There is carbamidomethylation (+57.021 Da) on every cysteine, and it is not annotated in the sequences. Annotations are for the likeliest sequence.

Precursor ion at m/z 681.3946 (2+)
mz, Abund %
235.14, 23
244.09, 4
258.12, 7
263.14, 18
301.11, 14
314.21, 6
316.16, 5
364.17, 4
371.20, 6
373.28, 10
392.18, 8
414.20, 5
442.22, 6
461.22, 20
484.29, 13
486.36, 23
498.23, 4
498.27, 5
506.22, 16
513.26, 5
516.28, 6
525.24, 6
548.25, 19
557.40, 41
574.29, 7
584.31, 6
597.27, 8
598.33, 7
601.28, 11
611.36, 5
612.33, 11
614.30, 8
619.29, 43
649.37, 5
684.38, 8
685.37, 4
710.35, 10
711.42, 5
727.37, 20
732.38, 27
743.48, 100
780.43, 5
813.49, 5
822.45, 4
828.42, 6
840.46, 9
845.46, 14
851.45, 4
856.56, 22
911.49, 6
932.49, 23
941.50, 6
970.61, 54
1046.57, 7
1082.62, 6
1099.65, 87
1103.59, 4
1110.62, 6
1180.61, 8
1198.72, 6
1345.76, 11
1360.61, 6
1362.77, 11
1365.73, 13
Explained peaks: 235.14 a2; 258.12 WA internal; 263.14 b2; 373.28 y3; 392.18 b3; 484.29 IWAL internal; 486.36 y4; 506.22 b4; 557.40 y5; 743.48 y6; 856.56 y7; 970.61 y8; 1082.62 y9-NH3; 1099.65 y9; 1198.72 y10
Interpretation: YVENIWALLLK, probability 0.99
Formula: C67H104N14O16
Monoisotopic mass: 1360.7755 Da
Precursor mass error: -0.6 ppm
Intensity explained: 49%
Cleavages seen: 8 of 10
Taxon: Mus musculus
Measured neutral mass: 1360.775 Da
Peptide ends: one end was not made by the enzyme
Residues the ladder does not order: L9-K11

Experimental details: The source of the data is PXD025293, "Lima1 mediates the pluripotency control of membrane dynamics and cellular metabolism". The sample was sourced from Mus musculus. Experimental condition: treatment: proximity-dependent biotinylation of Lima1 interactors; extract: anti-biotin antibody enrichment of biotinylated peptides. The protease here was trypsin. Data acquired on timsTOF Pro. Note that fragments of known charge are reported as if singly charged.